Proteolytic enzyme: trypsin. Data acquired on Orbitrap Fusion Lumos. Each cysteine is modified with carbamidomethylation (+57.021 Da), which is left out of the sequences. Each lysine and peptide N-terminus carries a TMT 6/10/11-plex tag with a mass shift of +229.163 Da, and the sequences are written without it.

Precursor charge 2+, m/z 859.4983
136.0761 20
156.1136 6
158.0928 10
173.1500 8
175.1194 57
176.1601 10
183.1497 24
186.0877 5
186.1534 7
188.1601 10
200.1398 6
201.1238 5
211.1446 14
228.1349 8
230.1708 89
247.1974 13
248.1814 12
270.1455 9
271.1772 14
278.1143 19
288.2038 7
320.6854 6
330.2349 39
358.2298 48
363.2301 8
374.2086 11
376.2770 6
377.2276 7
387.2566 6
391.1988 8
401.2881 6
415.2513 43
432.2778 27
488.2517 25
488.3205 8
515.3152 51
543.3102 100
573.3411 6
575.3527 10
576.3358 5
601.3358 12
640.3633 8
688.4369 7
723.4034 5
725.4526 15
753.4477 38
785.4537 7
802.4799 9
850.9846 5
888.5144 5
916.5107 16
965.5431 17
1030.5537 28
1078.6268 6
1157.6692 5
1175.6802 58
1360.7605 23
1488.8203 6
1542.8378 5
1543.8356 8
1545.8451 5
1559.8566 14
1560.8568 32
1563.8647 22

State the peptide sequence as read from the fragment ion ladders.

Since the precursor at m/z 859.4983 has charge 2+, its neutral mass is 1716.982 Da.

y series (read from the C-terminus; start 19.018, water plus a proton):
y1 175.1194: +156.1016 = R
y2 288.2038: +113.0844 = L/I
y3 401.2881: +113.0843 = L/I
y4 488.3205: +87.0324 = S
y5 575.3527: +87.0322 = S
y6 688.4369: +113.0842 = L/I
y7 802.4799: +114.0430 = N
y8 965.5431: +163.0632 = Y
y9 1078.6268: +113.0837 = L/I
y10 1175.6802: +97.0534 = P
y12 1360.7605: +185.0803 = tentatively A + N, or G + Q, order unknown
Remainder from the last y ion to MH+: 357.23 = Q with the terminal +229.16

Beginning at a proton (1.007), read the b ions from the N-terminus:
b1 358.2298: +357.2225 = Q with the terminal +229.16
b2 415.2513: +57.0215 = G
b3 543.3102: +128.0589 = Q
b4 640.3633: +97.0531 = P
b5 753.4477: +113.0844 = L/I
b6 916.5107: +163.0630 = Y
b7 1030.5537: +114.0430 = N

The peptide that matches is QGQPIYNISSLLR, with a calculated mass of 1716.973 Da. The steps do not tell L from I, so the letters chosen there are not shown by the ladders.

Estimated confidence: 99%
Fragment assignments: 543.3102 = b3, 230.1708 = whole tag, 1175.6802 = y10, 175.1194 = y1, 515.3152 = a3, 358.2298 = b1, 415.2513 = b2, 330.2349 = a1, 753.4477 = b5, 1030.5537 = b7, 488.2517 = int(PIYN), 183.1497 = int(PI-CO), 1360.7605 = y12, 136.0761 = imm(Y), 278.1143 = int(YN), 965.5431 = y8, 916.5107 = b6, 725.4526 = a5, 211.1446 = int(PI), 271.1772 = y2-NH3, 601.3358 = int(PIYNI), 374.2086 = int(PIY), 575.3527 = y5, 158.0928 = y1-NH3, 802.4799 = y7, 391.1988 = int(IYN), 640.3633 = b4, 488.3205 = y4, 228.1349 = int(NI), 785.4537 = y7-NH3, 288.2038 = y2, 688.4369 = y6, 200.1398 = int(NI-CO), 401.2881 = y3, 1078.6268 = y9, 387.2566 = a2, 1157.6692 = y10-H2O, 201.1238 = int(IS), 850.9846 = precursor-NH3²⁺, 186.0877 = int(GQ), 888.5144 = a6